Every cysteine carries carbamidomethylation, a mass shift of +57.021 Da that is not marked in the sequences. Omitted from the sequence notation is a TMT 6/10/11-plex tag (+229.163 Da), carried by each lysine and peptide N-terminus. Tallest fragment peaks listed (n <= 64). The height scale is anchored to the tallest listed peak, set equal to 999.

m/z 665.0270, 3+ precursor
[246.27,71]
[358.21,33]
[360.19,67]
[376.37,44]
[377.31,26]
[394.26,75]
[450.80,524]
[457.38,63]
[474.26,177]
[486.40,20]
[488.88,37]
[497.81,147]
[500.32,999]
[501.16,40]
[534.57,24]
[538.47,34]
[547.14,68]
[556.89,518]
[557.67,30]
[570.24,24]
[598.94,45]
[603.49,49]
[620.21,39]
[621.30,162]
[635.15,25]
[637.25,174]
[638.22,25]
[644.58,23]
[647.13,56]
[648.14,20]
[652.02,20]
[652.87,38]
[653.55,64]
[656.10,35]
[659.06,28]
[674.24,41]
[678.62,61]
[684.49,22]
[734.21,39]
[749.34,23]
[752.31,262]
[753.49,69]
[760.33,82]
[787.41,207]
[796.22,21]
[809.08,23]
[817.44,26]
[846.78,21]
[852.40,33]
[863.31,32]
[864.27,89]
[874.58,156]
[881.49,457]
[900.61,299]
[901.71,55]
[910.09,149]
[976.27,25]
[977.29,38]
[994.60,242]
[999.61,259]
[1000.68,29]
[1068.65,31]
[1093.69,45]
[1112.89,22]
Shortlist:
- EMLALLVLEDYNNAR | 0.99
Modified residues: only the fixed ones | Chemical formula: C85[13C]4H146N21[15N]O27S | Error: +1.9 ppm | Bonds covered: 12 of 14 | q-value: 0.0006 | Protein's organism: Paratrimastix pyriformis | Neutral mass: 1992.059 Da | Cleavage: one end was not made by the enzyme | Order not fixed by the main ion series: E1-L3
Fragment assignments: y2 at 246.27, y3 at 360.19, b6(2+) at 450.80, y4 at 474.26, y8(2+) at 497.81, b7(2+) at 500.32, b8(2+) at 556.89, b3 at 603.49, b9(2+) at 621.30, y5 at 637.25, y5 isotope at 638.22, b4 at 674.24, y6 at 752.31, y6 isotope at 753.49, b11(2+) at 760.33, b5 at 787.41, y7-NH3 at 864.27, b13(2+) at 874.58, y7 at 881.49, b6 at 900.61, b6 isotope at 901.71, b14(2+) at 910.09, y8 at 994.60, b7 at 999.61, b7 isotope at 1000.68, b8 at 1112.89

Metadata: This sample is of Paratrimastix pyriformis origin. The digest was prepared with trypsin. Instrument: Orbitrap Fusion (fragmentation by CID). Fragment tolerance: 0.5 m/z.